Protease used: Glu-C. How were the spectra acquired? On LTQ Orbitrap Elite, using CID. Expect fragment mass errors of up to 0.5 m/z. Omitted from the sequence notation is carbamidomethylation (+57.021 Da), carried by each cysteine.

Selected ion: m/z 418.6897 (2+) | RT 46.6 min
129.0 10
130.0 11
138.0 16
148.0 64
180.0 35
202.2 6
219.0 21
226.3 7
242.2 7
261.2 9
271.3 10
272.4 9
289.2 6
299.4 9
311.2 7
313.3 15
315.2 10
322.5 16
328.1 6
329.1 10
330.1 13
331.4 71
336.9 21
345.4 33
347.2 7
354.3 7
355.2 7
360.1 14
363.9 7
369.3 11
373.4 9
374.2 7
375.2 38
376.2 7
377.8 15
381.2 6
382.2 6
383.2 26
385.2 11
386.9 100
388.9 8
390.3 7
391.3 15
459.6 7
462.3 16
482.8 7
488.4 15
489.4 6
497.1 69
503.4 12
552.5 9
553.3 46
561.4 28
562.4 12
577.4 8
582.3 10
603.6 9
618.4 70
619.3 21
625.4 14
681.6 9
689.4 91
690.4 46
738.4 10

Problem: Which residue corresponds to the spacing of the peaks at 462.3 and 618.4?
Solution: Peak-to-peak difference 156.1; matches arginine (R), residue mass 156.1.

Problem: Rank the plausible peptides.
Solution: AM[Oxidation]RWGAE
Probability: 99%

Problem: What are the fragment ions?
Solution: y1 at 148.0; y2 or b2 at 219.0; b6++ at 345.4; a3 at 347.2; b3 at 375.2; b3 iso1 at 376.2; y6++ at 383.2; y4 at 462.3; b4 at 561.4; b4 iso1 at 562.4; y5 at 618.4; y5 iso1 at 619.3; b6 at 689.4; b6 iso1 at 690.4

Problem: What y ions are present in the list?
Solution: y1, y4, y5 and y6.

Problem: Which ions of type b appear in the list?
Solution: b3, b4 and b6.